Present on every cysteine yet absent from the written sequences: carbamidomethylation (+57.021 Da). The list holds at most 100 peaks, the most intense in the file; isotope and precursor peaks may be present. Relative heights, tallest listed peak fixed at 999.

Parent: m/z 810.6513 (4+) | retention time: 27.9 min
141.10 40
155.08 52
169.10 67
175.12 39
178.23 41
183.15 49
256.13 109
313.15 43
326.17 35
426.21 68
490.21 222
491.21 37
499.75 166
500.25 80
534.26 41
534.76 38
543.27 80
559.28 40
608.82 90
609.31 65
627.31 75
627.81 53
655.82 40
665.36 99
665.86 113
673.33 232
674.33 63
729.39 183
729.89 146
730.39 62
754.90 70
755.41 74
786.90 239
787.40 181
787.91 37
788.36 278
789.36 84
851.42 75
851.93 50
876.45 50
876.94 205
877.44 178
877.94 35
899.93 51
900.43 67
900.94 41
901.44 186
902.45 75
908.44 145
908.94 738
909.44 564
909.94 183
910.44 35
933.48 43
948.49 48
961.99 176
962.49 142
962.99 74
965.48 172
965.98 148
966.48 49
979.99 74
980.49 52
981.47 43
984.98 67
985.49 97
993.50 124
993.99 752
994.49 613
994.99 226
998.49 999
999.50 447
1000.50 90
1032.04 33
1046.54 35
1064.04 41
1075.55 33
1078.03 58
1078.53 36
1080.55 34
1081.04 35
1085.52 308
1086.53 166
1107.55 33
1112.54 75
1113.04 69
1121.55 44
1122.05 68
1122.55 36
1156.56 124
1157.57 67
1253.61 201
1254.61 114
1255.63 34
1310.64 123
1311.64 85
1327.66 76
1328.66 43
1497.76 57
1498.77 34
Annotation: y1 +R = 175.12, y5 = 673.33, y6 +D = 788.36, y7 +L = 901.44, y8 +P = 998.49, y8(2+) = 499.75, y9 +S = 1085.52, y9(2+) = 543.27, y10 +A = 1156.56, y11 +P = 1253.61, y11(2+) = 627.31, y12 +G = 1310.64, y12(2+) = 655.82, b4 = 490.21, b9(2+) = 559.28, b10(2+) +V = 608.82, b11(2+) +I = 665.36, b12(2+) +Q = 729.39, b13(2+) +N[Deamidated] = 786.90, b14(2+) +E = 851.42, b15(2+) +D = 908.94, b16(2+) +L = 965.48, b17(2+) +G = 993.99, b19(2+) +PA = 1078.03, b20(2+) +S = 1121.55, y8-NH3 = 981.47, y9-H2O(2+) = 534.26, b2-CH4SO = 155.08, b4-CH4SO = 426.21, b15-H2O(2+) = 899.93, b17-H2O(2+) = 984.98, b20-H2O(2+) = 1112.54, int PA-CO = 141.10, int PA = 169.10, int PAS = 256.13, int GPAS = 313.15, int PLD = 326.17, b4 M+1 = 491.21, y8(2+) M+1 = 500.25, y9-H2O(2+) M+1 = 534.76, b10(2+) M+1 = 609.31, y11(2+) M+1 = 627.81, b11(2+) M+1 = 665.86, y5 M+1 = 674.33, b12(2+) M+1 = 729.89, b12(2+) M+2 = 730.39, b13(2+) M+1 = 787.40, b13(2+) M+2 = 787.91, y6 M+1 = 789.36, b15-H2O(2+) M+1 = 900.43, b15-H2O(2+) M+2 = 900.94, y7 M+1 = 902.45, b15(2+) M+1 = 909.44, b15(2+) M+2 = 909.94, b15(2+) M+3 = 910.44, b16(2+) M+1 = 965.98, b16(2+) M+2 = 966.48, b17-H2O(2+) M+1 = 985.49, b17(2+) M+1 = 994.49, b17(2+) M+2 = 994.99, y8 M+1 = 999.50, y8 M+2 = 1000.50, b19(2+) M+1 = 1078.53, y9 M+1 = 1086.53, b20-H2O(2+) M+1 = 1113.04, b20(2+) M+1 = 1122.05, b20(2+) M+2 = 1122.55, y10 M+1 = 1157.57, y11 M+1 = 1254.61, y11 M+2 = 1255.63, y12 M+1 = 1311.64
Suggested sequence: M[Oxidation]ARDPQRFVVIQN[Deamidated]EDLGPASPLDSTFYR
Assignment confidence: 98%
Elemental formula: C142H219N39O46S
Calculated monoisotopic mass: 3238.5717 Da
Precursor error: +1.4 ppm
Cleavages seen: 17 of 27
Source protein: Receptor tyrosine-protein kinase erbB-2 (ERBB2, P04626)
Protein positions: 979-1006
Observed mass: 3238.576 Da

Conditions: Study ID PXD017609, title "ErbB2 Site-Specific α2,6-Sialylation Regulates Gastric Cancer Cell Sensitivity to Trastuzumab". The sample was prepared from Homo sapiens. The study maps site-specific N-glycosylation of the ErbB2 receptor in gastric cancer cells and asks how ST6Gal1-mediated alpha2,6-sialylation affects trastuzumab sensitivity. ErbB2 was immunoprecipitated from NCI-N87 wild-type and three CRISPR ST6GAL1 knockout clones (two biological replicates), gel-purified and analysed by glycoproteomics. Conditions of this sample: material: ErbB2 immunoprecipitate, gel band. Digestion protease: trypsin. The mass spectrometer used was Orbitrap Fusion, with HCD as the fragmentation method.